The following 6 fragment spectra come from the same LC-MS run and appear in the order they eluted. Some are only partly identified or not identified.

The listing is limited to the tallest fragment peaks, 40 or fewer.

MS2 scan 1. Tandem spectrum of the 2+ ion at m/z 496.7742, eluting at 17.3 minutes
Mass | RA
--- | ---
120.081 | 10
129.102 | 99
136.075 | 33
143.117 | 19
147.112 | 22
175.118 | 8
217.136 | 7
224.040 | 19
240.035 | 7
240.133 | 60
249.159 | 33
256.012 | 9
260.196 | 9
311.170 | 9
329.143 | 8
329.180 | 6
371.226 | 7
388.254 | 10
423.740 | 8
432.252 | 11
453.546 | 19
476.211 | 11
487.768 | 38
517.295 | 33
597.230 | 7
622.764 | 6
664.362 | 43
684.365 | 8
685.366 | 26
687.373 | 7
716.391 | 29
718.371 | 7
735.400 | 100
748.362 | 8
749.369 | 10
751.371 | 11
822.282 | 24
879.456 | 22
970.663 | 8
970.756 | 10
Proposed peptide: EKAFEQLK
Confidence: about even
Next best: EKAFEQIK - about even
These differ only by I and L, which have the same mass.
Peak assignments, assuming the first: 147.112 is y1; 260.196 is y2; 388.254 is y3; 517.295 is y4; 664.362 is y5; 735.400 is y6; 432.252 is y7^2; 329.180 is b3; 129.102 is y1-H2O; 371.226 is y3-NH3; 718.371 is y6-NH3; 423.740 is y7-NH3^2; 240.133 is b2-H2O; 311.170 is b3-H2O; 487.768 is precursor-H2O^2; 476.211 is internal AFEQ; 120.081 is imm(F)

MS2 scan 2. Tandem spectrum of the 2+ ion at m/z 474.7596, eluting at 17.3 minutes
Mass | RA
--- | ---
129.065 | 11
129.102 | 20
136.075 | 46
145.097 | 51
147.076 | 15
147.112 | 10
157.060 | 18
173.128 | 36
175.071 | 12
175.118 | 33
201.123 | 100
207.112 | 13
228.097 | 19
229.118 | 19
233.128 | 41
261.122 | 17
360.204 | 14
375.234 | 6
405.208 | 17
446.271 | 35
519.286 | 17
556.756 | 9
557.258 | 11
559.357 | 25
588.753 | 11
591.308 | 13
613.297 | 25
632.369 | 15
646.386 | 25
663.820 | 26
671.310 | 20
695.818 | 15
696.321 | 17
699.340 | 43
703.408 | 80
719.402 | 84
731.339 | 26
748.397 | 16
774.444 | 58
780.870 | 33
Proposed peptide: SSAGSLATVR
Confidence: almost certain
Matched intensity: 30% | Backbone bonds with an ion: 7 of 9 | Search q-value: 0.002
Peak assignments: 175.118 is y1; 375.234 is y3; 446.271 is y4; 559.357 is y5; 646.386 is y6; 703.408 is y7; 774.444 is y8; 175.071 is b2; 157.060 is b2-H2O; 228.097 is b3-H2O; 147.076 is a2

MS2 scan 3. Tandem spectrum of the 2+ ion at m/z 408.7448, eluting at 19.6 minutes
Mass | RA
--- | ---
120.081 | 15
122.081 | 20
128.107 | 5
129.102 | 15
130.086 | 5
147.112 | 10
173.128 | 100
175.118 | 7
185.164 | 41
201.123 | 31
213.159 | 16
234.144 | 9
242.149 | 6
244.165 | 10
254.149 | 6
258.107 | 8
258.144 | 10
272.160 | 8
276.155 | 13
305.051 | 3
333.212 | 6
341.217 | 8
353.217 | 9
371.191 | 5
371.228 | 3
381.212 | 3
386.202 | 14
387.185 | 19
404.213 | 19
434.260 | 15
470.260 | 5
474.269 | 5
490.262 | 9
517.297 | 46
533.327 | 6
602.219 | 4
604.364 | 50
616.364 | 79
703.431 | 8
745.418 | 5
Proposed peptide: SLVLQEK
Confidence: highly likely
Matched intensity: 68% | Backbone bonds with an ion: 5 of 6 | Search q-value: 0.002
Peak assignments: 147.112 is y1; 276.155 is y2; 404.213 is y3; 517.297 is y4; 616.364 is y5; 201.123 is b2; 129.102 is y1-H2O; 130.086 is y1-NH3; 258.144 is y2-H2O; 386.202 is y3-H2O; 387.185 is y3-NH3; 173.128 is a2; 185.164 is internal LV-CO; 213.159 is internal LV; 242.149 is internal LQ; 258.107 is internal QE; 341.217 is internal VLQ; 371.191 is internal LQE; 470.260 is internal VLQE

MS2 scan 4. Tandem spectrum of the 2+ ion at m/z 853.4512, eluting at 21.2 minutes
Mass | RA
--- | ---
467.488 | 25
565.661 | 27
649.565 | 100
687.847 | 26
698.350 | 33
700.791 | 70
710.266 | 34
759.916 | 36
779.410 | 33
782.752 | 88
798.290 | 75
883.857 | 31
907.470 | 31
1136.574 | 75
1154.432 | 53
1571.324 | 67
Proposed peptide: ISIQQTQQTTSETLK
Confidence: about even
Peak assignments: 779.410 is y7; 907.470 is y8; 1136.574 is y10; 687.847 is y12-H2O^2

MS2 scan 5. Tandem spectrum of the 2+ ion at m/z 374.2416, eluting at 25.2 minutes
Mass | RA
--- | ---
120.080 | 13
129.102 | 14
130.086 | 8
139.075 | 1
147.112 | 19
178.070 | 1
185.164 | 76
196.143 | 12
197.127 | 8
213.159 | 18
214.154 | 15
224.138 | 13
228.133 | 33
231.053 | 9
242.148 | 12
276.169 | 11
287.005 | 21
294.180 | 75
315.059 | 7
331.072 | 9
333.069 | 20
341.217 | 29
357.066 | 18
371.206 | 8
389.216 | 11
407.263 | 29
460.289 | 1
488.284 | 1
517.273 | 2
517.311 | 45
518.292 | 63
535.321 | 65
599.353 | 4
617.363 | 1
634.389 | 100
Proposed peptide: AGLVIFK
Confidence: about even
Peak assignments: 147.112 is y1; 294.180 is y2; 407.263 is y3; 242.148 is b3; 341.217 is b4; 129.102 is y1-H2O; 130.086 is y1-NH3; 276.169 is y2-H2O; 224.138 is b3-H2O; 214.154 is a3; 120.080 is imm(F)

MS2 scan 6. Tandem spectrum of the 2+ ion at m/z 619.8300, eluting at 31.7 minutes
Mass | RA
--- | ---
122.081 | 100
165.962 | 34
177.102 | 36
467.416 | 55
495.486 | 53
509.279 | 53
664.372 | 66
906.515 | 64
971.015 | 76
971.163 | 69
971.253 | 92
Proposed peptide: GFQELFTQIR
Confidence: about even
Peak assignments: 664.372 is y5; 906.515 is y7; 509.279 is y8-NH3^2; 177.102 is a2

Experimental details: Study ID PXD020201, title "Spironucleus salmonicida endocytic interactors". Sample organism: Spironucleus salmonicida. Native anti-HA co-immunoprecipitation from wild-type and HA-CHC transgenic S. salmonicida trophozoites without cross-linking; SDS-PAGE, Instant blue staining, in-gel trypsin digestion; label-free LC-MS/MS on Orbitrap Fusion Lumos; Scaffold spectral-count filtering. Digested with trypsin. Data acquired on Orbitrap Fusion Lumos.